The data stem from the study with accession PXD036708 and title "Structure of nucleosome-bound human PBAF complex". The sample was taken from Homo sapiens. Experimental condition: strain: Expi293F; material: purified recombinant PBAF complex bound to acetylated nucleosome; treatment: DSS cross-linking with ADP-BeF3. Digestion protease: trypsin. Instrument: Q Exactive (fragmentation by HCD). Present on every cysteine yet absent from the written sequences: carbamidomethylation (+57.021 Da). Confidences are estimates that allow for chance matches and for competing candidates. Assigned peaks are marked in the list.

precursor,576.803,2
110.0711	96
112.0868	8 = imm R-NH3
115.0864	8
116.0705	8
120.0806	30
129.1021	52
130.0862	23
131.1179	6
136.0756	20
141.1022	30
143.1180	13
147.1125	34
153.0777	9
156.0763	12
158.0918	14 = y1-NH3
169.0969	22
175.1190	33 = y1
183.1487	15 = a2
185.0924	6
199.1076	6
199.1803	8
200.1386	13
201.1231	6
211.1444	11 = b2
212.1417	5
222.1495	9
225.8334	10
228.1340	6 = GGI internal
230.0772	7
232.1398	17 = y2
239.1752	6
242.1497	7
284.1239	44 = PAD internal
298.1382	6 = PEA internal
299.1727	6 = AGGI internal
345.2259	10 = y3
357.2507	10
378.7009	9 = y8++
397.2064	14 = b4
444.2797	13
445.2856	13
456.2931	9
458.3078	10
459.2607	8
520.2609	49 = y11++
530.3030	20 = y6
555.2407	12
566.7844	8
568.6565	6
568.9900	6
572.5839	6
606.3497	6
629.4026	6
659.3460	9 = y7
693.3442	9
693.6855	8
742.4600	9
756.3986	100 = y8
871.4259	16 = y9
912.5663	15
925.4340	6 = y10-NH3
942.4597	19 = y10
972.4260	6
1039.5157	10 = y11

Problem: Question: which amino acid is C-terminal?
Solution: Arginine, i.e. R.

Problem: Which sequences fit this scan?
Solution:
* IPADPEAGGIGR: confident, 99%

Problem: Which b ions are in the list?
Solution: b2 and b4.

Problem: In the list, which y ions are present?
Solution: y1, y2, y3, y6, y7, y8, y9, y10 and y11.

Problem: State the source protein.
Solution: DDB1- and CUL4-associated factor 5 (DCAF5, Q96JK2), residues 309 to 320.